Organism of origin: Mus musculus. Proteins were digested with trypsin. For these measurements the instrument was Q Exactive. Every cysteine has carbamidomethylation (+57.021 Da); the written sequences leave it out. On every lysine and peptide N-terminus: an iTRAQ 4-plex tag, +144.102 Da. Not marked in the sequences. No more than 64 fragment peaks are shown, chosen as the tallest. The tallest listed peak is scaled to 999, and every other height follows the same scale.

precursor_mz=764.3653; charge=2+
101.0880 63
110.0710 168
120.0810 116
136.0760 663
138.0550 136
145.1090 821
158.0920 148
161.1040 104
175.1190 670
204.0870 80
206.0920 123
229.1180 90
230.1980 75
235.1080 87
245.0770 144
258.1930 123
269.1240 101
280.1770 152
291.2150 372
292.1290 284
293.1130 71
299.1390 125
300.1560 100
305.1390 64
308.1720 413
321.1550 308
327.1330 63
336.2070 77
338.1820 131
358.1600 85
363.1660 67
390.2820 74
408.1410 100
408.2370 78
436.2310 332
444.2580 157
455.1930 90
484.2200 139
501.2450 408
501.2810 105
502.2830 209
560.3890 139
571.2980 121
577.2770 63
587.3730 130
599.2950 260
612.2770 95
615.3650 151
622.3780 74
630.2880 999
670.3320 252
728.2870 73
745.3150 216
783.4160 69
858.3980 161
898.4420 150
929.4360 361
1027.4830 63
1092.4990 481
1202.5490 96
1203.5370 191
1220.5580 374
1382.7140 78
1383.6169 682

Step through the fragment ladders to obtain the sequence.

Precursor at m/z 764.3653 and 2+, hence neutral mass 1526.716 Da.

Start at 19.018 (water plus a proton) and follow the y series from the C-terminus:
y1 175.1190: +156.1012 = R
y2 338.1820: +163.0630 = Y
y3 501.2450: +163.0630 = Y
y4 630.2880: +129.0430 = E
y5 745.3150: +115.0270 = D
y6 858.3980: +113.0830 = L/I
y7 929.4360: +71.0380 = A
y8 1092.4990: +163.0630 = Y
y9 1220.5580: +128.0590 = Q
Whole peptide (MH+) minus the last y ion: 307.17 = Y with the terminal +144.10

b series, N-terminal end first, starting from the mass of a proton (1.007):
b1 308.1720: +307.1647 = Y with the terminal +144.10
b2 436.2310: +128.0590 = Q
b3 599.2950: +163.0640 = Y
b4 670.3320: +71.0370 = A
b5 783.4160: +113.0840 = L/I
b6 898.4420: +115.0260 = D
b7 1027.4830: +129.0410 = E
Subtracting water and the last b ion from MH+: 482.23 = a stretch of undetermined residues

This spectrum was matched to YQYAIDEYYR, which has a computed mass of 1526.716 Da. Caveat: nothing in these steps tells L from I.

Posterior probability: 0.99
Annotation:
630.2880,y4
145.1090,cleaved tag
175.1190,y1
136.0760,imm. Y
1092.4990,y8
308.1720,b1
501.2450,y3
1220.5580,y9
929.4360,y7
436.2310,b2
321.1550,y2-NH3
292.1290,internal QY
599.2950,b3
670.3320,b4
745.3150,y5
1203.5370,y9-NH3
858.3980,y6
280.1770,a1
898.4420,b6
158.0920,y1-NH3
245.0770,internal DE
484.2200,y3-NH3
338.1820,y2
299.1390,internal YY-CO
571.2980,a3
300.1560,internal AID
408.1410,internal DEY
1202.5490,y9-H2O
612.2770,y4-H2O
229.1180,internal ID
235.1080,internal YA
358.1600,internal IDE
408.2370,a2
728.2870,y5-NH3
293.1130,internal EY
783.4160,b5
363.1660,internal QYA
327.1330,internal YY
1027.4830,b7